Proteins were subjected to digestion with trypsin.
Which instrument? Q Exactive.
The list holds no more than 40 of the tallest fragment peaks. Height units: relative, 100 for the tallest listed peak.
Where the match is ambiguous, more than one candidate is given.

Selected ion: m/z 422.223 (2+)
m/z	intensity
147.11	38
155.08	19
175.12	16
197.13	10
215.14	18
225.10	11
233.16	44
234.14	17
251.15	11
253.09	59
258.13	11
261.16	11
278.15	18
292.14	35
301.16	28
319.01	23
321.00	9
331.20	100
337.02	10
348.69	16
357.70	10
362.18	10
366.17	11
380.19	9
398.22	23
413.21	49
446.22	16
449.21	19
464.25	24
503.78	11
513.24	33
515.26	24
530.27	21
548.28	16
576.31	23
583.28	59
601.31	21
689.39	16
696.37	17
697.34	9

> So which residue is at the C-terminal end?
Lysine, i.e. K.

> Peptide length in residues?
7 amino acid residues.

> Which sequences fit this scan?
FLHDPSK
Assignment confidence: 0.99

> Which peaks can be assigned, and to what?
147.11 (y1); 225.10 (internal-HD-CO); 233.16 (a2); 234.14 (y2); 251.15 (internal-LH); 253.09 (internal-HD); 261.16 (b2); 292.14 (y5^2); 331.20 (y3); 348.69 (y6^2); 366.17 (internal-LHD); 398.22 (b3); 413.21 (prec-H2O^2); 446.22 (y4); 513.24 (b4); 583.28 (y5); 696.37 (y6)

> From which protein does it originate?
Selenium-binding protein 1 (SBP1, O23264), residues 273 to 279 (other genes whose proteins hold it: 6).

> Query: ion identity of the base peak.
Peak m/z 331.20 -> y3: the last 3 residues (PSK), charge 1+.